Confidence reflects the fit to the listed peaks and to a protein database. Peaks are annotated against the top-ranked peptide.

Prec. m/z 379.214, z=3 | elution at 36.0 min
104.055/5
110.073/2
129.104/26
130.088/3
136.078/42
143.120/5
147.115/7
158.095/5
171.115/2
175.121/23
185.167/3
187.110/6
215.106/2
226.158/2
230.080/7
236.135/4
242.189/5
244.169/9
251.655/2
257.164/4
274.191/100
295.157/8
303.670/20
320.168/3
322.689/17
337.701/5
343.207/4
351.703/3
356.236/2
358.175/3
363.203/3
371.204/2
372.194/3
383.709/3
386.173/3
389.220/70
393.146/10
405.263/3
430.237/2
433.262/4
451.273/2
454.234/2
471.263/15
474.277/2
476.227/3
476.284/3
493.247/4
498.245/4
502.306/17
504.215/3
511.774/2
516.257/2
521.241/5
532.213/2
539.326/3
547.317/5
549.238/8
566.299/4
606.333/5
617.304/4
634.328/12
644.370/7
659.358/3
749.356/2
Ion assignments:
ion	m/z
y2	274.191
y3	389.220
imm. Y	136.078
y1	175.121
y4	502.306
b4	471.263
b5	634.328
int. NDY	393.146
int. ND	230.080
int. DV-CO	187.110
int. KNDY	521.241
b2	242.189
a5	606.333
y1-NH3	158.095
b5-NH3	617.304
y2-NH3	257.164
b4++	236.135
int. KND	358.175
y3-NH3	372.194
y8++	511.774
int. DV	215.106
b3	356.236
b4-NH3	454.234
y4++	251.655
y3-H2O	371.204
Proposed sequence: LKNDYIDVR
Posterior probability: 99%
Modified residues: none | Monoisotopic mass: 1134.6033 Da | Bond coverage: 8 of 8 | Taxon: Brochothrix thermosphacta | Residues the ladder does not order: none

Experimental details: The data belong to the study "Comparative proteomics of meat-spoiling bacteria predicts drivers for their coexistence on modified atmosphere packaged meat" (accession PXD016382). Sample details: material: bacterial cells; medium: meat simulation medium; time: exponential growth phase. The digesting enzyme was trypsin. Acquired on Q Exactive HF-X with HCD.